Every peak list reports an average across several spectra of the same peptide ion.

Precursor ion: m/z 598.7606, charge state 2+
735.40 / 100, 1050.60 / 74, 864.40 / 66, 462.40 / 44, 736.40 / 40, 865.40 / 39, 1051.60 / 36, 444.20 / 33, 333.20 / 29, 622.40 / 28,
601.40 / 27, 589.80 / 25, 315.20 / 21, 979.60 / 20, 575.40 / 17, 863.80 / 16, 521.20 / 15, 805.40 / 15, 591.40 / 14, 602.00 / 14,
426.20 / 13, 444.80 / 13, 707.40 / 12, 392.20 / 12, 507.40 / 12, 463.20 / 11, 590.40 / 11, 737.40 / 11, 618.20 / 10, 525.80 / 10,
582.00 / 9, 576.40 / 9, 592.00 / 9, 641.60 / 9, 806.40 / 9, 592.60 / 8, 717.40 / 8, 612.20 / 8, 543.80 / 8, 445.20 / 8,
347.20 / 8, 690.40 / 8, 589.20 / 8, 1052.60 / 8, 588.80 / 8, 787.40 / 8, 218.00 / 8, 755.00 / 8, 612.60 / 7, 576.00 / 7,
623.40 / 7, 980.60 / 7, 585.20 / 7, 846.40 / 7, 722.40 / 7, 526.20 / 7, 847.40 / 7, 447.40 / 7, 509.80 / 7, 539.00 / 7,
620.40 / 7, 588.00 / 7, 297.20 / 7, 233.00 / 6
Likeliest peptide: FLMDDLEDAQ, probability 99%
Modifications: none
Monoisotopic mass: 1195.5067 Da
Explained intensity: 61%
Residues whose order the peaks leave open: F1-M3
Fragment assignments:
- 315.20: y3-H2O+
- 333.20: y3+
- 392.20: b3+
- 462.40: y4+
- 463.20: y4+ 13C
- 507.40: b4+
- 575.40: y5+
- 589.80: parent-H2O++
- 622.40: b5+
- 623.40: b5+ 13C
- 690.40: y6+
- 717.40: b6-H2O+
- 735.40: b6+
- 736.40: b6+ 13C
- 787.40: y7-H2O+
- 805.40: y7+
- 806.40: y7+ 13C
- 846.40: b7-H2O+
- 864.40: b7+
- 865.40: b7+ 13C
- 979.60: b8+
- 980.60: b8+ 13C
- 1050.60: b9+
- 1051.60: b9+ 13C

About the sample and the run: The sample was prepared from Danio rerio. Fragmentation method: CID. Low-resolution MS/MS; allow 0.5 m/z on fragment masses.